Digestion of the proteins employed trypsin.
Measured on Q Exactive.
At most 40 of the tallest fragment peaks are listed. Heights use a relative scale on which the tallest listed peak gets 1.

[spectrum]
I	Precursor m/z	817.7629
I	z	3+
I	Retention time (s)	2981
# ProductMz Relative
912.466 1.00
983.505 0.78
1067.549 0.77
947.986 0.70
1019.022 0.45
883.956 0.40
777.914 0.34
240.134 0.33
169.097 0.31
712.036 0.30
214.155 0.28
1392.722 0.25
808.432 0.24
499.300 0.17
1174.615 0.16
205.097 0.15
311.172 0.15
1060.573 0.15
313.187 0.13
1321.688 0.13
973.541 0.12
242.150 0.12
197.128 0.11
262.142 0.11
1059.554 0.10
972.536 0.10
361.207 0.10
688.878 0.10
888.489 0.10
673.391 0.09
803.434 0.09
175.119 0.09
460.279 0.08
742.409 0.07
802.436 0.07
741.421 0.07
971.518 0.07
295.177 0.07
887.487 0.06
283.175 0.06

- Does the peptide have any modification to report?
  No.

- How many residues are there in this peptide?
  The peptide is 25 residues long.

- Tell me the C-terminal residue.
  The residue is arginine (R).

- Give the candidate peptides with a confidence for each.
  FGLPAAAGPDAAAVRDTEIEAPVGR, 99%

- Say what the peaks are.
  - y1, 175.119
- y5, 499.300
- y7, 741.421
- y9, 971.518
- y15^2, 777.914
- y17^2, 883.956
- y19^2, 947.986
- y20^2, 983.505
- y21^2, 1019.022
- y22^2, 1067.549
- y22^3, 712.036
- b2, 205.097
- b19^2, 912.466
- int. PA, 169.097
- int. PV, 197.128
- int. PAA, 240.134
- int. PAAA, 311.172
Probable second peptide in the scan: QIAFNSGLEGGVVVDK [z=2] - b2 242.150, y2 262.142, b3 313.187, y3 361.207, y4 460.279, y7 673.391, y8 802.436, y10 972.536